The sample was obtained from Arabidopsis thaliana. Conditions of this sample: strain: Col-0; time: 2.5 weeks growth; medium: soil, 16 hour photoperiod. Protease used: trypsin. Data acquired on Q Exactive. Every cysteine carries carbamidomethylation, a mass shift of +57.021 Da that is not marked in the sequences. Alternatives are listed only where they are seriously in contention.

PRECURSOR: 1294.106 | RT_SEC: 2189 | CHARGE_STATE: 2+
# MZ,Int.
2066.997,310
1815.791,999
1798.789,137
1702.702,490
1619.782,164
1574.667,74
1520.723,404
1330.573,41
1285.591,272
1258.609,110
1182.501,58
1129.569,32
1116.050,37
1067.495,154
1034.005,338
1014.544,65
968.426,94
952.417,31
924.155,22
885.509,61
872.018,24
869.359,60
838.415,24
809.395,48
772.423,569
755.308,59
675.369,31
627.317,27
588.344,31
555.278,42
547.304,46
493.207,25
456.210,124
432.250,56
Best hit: NN(deam)AGYPHNVVFDEDEIPSGVDVAK (confidence 0.50); else N(deam)NAGYPHNVVFDEDEIPSGVDVAK (confidence 0.45)
Source protein: Plastocyanin major isoform, chloroplastic (DRT112, P42699); Location: 99-122; Taxon: Arabidopsis thaliana
Interpreted peaks (first sequence):
m/z 432.25: y4
m/z 456.21: internal PSGVD
m/z 547.30: internal PHNVV
m/z 555.28: internal PSGVDV
m/z 588.34: y6
m/z 675.37: y7
m/z 755.31: b7
m/z 772.42: y8
m/z 869.36: b8
m/z 885.51: y9
m/z 968.43: b9
m/z 1014.54: y10
m/z 1034.01: y19++
m/z 1067.50: b10
m/z 1129.57: y11
m/z 1258.61: y12
m/z 1285.59: precursor-NH3++
m/z 1520.72: y14
m/z 1619.78: y15
m/z 1702.70: b15
m/z 1798.79: b16-NH3
m/z 1815.79: b16
m/z 2067.00: y19